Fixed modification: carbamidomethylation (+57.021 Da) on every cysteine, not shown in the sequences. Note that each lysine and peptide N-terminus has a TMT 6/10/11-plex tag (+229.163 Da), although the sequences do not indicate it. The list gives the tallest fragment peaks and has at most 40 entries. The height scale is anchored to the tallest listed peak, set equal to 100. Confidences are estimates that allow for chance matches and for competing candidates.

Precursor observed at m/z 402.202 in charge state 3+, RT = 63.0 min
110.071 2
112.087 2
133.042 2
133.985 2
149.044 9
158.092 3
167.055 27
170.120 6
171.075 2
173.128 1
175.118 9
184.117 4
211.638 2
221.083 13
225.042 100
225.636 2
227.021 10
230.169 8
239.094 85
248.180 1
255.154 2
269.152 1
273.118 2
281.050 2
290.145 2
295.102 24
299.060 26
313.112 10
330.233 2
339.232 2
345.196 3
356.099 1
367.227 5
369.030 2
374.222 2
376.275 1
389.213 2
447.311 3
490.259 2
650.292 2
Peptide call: HTSCTVDR
Confidence: high, 90%
PTMs: only the fixed ones
Chemical formula: C45[13C]4H82N15[15N]O17S
Theoretical neutral mass: 1203.5869 Da
Matched intensity: 13%
Cleavages seen: 6 of 7
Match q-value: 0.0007
From protein: Uncharacterized protein (CHLRE_03g204241v5, A0A2K3DZP0)
Position in protein: 444-451
Measured neutral mass: 1203.584 Da
Fragment ions: 110.071 -> imm H; 112.087 -> imm R-NH3; 133.042 -> imm C(cam); 158.092 -> y1-NH3; 175.118 -> y1; 184.117 -> b1++; 225.636 -> b2-H2O++; 230.169 -> whole tag; 269.152 -> b3-H2O++; 273.118 -> y2-NH3; 290.145 -> y2; 339.232 -> a1; 367.227 -> b1; 389.213 -> y3; 490.259 -> y4; 650.292 -> y5

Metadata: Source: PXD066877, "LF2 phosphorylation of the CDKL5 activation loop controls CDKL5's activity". Taxonomy: Chlamydomonas reinhardtii. The sample: method: TMT 6-plex, Q Exactive Plus. Protein cleavage by trypsin. Fragmentation type: HCD.